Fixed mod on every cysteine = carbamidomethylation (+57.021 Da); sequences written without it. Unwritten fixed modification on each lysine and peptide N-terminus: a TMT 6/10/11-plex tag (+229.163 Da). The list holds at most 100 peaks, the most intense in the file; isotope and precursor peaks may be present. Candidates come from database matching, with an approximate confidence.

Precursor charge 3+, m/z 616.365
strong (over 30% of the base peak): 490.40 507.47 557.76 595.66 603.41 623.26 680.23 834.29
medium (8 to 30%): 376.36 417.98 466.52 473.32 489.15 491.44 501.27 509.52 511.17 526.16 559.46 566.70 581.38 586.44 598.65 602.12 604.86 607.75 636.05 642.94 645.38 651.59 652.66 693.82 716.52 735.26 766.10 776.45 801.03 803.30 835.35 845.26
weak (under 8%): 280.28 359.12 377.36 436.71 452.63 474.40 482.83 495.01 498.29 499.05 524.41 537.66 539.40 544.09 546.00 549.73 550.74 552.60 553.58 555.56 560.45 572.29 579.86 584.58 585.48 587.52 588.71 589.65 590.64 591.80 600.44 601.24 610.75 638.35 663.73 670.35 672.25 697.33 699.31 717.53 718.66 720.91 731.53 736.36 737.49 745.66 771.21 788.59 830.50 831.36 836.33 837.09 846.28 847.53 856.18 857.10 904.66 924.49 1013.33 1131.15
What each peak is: y1 at 376.36, y2 at 490.40, y3 at 603.41, y4 at 716.52, y7(2+) at 507.47, y12(2+) at 766.10, b3 at 501.27, b5 at 735.26, b6 at 834.29, b6(2+) at 417.98, b7(2+) at 466.52, b9(2+) at 566.70, b10(2+) at 623.26, y3-NH3 at 586.44, a3 or y2-NH3 at 473.32, y1 iso1 at 377.36, y2 iso1 at 491.44, b6 iso1 at 835.35
Likeliest peptide: SPSSM[Oxidation]VPSILINK - confident
Calculated monoisotopic mass: 1846.0640 Da
Explained intensity: 33%
Bonds covered: 9 of 12
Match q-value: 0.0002
Measured neutral mass: 1846.073 Da
Residues whose order the peaks leave open: P2-S3, S4-M5, S8-I9

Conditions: The sample was prepared from Homo sapiens. Conditions of this sample: run type: fraction series; material: hiPSC-derived pancreatic endocrine cells and adult pancreatic islets (mixed in TMT pool); extract: basic pH reversed-phase peptide fraction. The proteins were cleaved with trypsin. Mass spectrometer Orbitrap Fusion, fragmentation CID. Fragment masses are of low resolution, good to about 0.5 m/z.